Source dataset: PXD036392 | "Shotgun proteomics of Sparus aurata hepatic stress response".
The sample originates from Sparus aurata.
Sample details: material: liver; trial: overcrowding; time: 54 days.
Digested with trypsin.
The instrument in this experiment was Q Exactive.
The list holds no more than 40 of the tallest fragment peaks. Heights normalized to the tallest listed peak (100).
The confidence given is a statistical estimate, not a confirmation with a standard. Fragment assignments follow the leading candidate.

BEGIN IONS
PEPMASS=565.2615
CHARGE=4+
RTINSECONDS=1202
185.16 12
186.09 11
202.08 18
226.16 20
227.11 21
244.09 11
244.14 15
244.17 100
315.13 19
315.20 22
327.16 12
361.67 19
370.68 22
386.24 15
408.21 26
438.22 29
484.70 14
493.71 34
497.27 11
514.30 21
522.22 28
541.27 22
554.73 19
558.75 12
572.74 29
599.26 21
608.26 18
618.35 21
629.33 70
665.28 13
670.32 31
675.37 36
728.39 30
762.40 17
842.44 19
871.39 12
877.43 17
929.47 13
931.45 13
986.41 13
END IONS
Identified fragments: {"y2": 244.17, "y3": 315.20, "y4": 386.24, "y5": 514.30, "y6": 629.33, "y7": 728.39, "y8": 842.44, "y9": 929.47, "b4": 438.22, "b7++": 327.16, "b8++": 370.68, "b9": 871.39, "b10": 986.41, "b10++": 493.71, "b11++": 522.22, "b12++": 572.74, "b13++": 608.26, "b14++": 665.28, "y2-H2O": 226.16, "y5-NH3": 497.27, "b8-H2O++": 361.67, "b10-H2O++": 484.70, "b13-H2O++": 599.26, "AN internal": 186.09, "NS internal": 202.08, "DQ internal": 244.09, "DQA internal": 315.13}
Likeliest peptide: GRSHTGGSMDGTANSNVDQAAPK
Reliability: 99%
Modified residues: none
Calculated monoisotopic mass: 2257.0142 Da
Precursor error: +1.2 ppm
Explained intensity: 71%
Cleavages seen: 16 of 22
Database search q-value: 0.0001
Taxon: Sparus aurata
Precursor neutral mass: 2257.017 Da
Probably mixed in: SRPAEEM[+15.9949]DSGPISSSK (3+), giving b2 244.14, y4 408.21, b5 541.27, y6 618.35, b6 670.32, y7 675.37, y8 762.40, y9 877.43